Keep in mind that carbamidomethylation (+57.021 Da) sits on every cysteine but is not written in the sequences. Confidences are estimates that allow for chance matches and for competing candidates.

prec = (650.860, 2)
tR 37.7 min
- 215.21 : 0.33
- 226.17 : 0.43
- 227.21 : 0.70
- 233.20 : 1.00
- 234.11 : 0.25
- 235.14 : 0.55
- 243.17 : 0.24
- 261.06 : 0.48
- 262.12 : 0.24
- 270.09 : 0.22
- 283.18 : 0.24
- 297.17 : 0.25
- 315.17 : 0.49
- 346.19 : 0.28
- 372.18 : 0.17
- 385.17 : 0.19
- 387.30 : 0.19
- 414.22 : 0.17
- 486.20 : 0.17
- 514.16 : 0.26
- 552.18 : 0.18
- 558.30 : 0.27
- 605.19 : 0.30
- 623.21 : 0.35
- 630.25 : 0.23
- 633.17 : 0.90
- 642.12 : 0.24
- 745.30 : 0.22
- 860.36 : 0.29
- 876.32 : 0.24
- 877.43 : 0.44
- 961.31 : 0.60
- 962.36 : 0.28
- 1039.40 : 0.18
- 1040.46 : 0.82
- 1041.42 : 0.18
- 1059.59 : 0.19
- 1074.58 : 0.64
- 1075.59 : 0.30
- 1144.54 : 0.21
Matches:
#1 IIITDDQDIVR (0.99)
Modifications: none; Chemical formula: C56H97N15O20; Share of listed intensity explained: 27%; Bonds covered: 6 of 10; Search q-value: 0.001; Protein: Transcriptional regulatory protein LnrK (lnrK, P94439); Position in protein: 4-14; Taxon: Bacillus subtilis; Observed mass: 1299.705 Da
Assignments: b2+ = 227.21 | y3+ = 387.30 | y5+ = 630.25 | p-H2O++ = 642.12 | y6+ = 745.30 | y7+ = 860.36 | y8+ = 961.31 | y8+ isotope = 962.36 | y9+ = 1074.58 | y9+ isotope = 1075.59

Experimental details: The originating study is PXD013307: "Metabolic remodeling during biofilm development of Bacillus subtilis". Taxonomy: Bacillus subtilis subsp. subtilis NCIB 3610 = ATCC 6051 = DSM 10. The sample: strain: NCIB 3610; material: pellicle biofilm cells; time: 32 h. Protease: trypsin. The fragments were produced by HCD. The fragment scans are low resolution (about ±0.5 m/z).